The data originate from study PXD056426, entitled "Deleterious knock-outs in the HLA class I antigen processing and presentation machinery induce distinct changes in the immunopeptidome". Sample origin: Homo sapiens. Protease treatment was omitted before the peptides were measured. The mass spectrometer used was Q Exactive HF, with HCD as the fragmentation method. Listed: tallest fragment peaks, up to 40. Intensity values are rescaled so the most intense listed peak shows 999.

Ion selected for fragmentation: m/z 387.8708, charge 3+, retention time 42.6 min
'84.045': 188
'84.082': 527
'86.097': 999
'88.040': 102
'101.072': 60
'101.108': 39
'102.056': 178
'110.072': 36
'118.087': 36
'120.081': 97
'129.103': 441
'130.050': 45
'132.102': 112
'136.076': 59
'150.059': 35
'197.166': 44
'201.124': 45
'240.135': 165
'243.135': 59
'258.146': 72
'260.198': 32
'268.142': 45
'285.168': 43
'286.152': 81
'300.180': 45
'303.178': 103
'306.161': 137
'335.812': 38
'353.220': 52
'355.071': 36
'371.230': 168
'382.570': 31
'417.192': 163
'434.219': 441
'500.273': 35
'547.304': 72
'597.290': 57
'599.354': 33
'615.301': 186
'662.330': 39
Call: KEIEDLQRM
Match probability: 0.99
Modifications: none; Explained intensity: 74%; Observed mass: 1160.591 Da
Matched peaks: 84.045 is imm E-18, 84.082 is imm K-17, 86.097 is imm L/I, 88.040 is imm D, 101.072 is imm Q, 101.108 is a1, 102.056 is imm E, 150.059 is y1, 240.135 is b2-18, 243.135 is int. EI, 258.146 is b2, 285.168 is int. QR, 306.161 is y2, 353.220 is b3-18, 371.230 is b3, 417.192 is y3-17, 434.219 is y3, 500.273 is b4, 547.304 is y4, 597.290 is b5-18, 615.301 is b5, 662.330 is y5